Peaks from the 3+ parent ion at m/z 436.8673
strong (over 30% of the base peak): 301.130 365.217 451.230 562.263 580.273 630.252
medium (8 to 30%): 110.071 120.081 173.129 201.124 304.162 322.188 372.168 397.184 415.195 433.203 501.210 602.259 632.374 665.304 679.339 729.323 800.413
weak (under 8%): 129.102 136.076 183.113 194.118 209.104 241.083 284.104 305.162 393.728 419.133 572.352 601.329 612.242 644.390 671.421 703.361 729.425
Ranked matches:
1) YHAEEVEERF 99%
Modifications: none; Chemical formula: C58H81N15O20; Monoisotopic mass: 1307.5782 Da; Share of listed intensity explained: 68%; Cleavages seen: 7 of 9; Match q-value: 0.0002; Protein: Zinc finger CCHC domain-containing protein 8 (ZCCHC8, Q6NZY4); Order not fixed by the main ion series: Y1-H2, R9-F10
Peak identities: imm(H) at 110.07; imm(F) at 120.08; imm(Y) at 136.08; int. HA at 209.10; b2 at 301.13; y2-NH3 at 305.16; y2 at 322.19; b3 at 372.17; int. EER-H2O at 397.18; int. EER at 415.20; y3 at 451.23; b4 at 501.21; y4-H2O at 562.26; y4 at 580.27; a5 at 602.26; b5-H2O at 612.24; b5 at 630.25; y5 at 679.34; b6 at 729.32

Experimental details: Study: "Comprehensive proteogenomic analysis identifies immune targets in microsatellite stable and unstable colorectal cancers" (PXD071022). The sample was taken from Homo sapiens. Recorded for this sample: material: primary tumor tissue (colon); clinical group: colorectal adenocarcinoma; extract: HLA class I peptides (W6/32 immunoprecipitation). Undigested sample; no protease applied. Measured on Orbitrap Ascend.